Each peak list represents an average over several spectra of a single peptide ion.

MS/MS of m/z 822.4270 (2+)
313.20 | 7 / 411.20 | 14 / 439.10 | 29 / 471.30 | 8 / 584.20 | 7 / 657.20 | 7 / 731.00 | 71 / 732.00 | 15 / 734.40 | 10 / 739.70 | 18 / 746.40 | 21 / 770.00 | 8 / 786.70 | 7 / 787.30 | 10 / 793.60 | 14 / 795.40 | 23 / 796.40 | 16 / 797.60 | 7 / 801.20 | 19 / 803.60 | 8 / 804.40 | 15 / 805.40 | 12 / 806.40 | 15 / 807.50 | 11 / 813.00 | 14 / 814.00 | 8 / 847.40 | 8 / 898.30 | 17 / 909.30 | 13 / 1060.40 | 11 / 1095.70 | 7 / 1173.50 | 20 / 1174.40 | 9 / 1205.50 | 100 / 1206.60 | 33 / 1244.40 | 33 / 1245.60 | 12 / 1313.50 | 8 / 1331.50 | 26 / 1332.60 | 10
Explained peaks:
y2 +FF: 313.20
y5 +LAS: 584.20
y8 +TNV: 898.30
y11 +PPL: 1205.50
b4: 439.10
b7 +PPL: 746.40
b8 +T: 847.40
b10 +NV: 1060.40
b11 +L: 1173.50
b12 +A: 1244.40
b13 +S: 1331.50
b13-H2O: 1313.50
b11 13C: 1174.40
y11 13C: 1206.60
b12 13C: 1245.60
b13 13C: 1332.60
ID: AFGYPPLTNVLASFF
Estimated probability: 99%
Formula: C82H114N16O20
Bonds covered: 7 of 14
Source protein: Kynurenine--oxoglutarate transaminase 1 (Kyat1, Q08415)
Location: 66-80
Protein's organism: Rattus norvegicus
Residues the ladder does not order: A1-Y4, P5-L7, N9-V10

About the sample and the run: The sample material stems from Rattus norvegicus. The experiment used CID for fragmentation. MS2 resolution: low (0.5 m/z tolerance).